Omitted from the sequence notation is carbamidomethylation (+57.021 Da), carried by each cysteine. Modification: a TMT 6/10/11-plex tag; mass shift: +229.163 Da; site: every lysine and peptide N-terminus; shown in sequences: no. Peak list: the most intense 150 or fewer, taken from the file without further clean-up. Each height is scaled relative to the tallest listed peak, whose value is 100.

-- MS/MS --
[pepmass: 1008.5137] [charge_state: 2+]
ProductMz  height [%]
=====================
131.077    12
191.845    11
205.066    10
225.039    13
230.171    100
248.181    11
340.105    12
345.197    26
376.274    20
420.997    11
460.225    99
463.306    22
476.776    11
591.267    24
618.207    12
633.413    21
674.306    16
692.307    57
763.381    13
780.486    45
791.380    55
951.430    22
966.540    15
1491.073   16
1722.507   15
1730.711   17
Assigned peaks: 376.274: y(1) +K, 463.306: y(2) +S, 633.413: y(4) +GL, 780.486: y(5) +F, 966.540: y(7) +AD, 345.197: b(1) +D, 460.225: b(2) +D, 591.267: b(3) +M, 692.307: b(4) +T, 791.380: b(5) +V, 951.430: b(6) +C, 674.306: b(4)-18, 763.381: a(5), 230.171: cleaved tag
Leading candidate: DDMTVCVADFGLSK
Reliability: 0.99
Modifications: only the fixed ones
Chemical formula: C81[13C]8H144N18[15N]2O28S2
Calculated mass: 2015.0109 Da
Mass error: +0.9 ppm
Bonds covered: 11 of 13
Observed mass: 2015.013 Da

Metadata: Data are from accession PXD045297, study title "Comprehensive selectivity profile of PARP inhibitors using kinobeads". The sample derives from Homo sapiens. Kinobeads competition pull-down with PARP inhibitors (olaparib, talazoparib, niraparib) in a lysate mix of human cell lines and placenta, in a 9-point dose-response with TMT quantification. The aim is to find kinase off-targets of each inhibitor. Conditions of this sample: material: lysate mix of HEK293, K-562, HepG2 cells and placenta; method: kinobeads pull-down, TMT labelled. Proteins were cut into peptides with trypsin.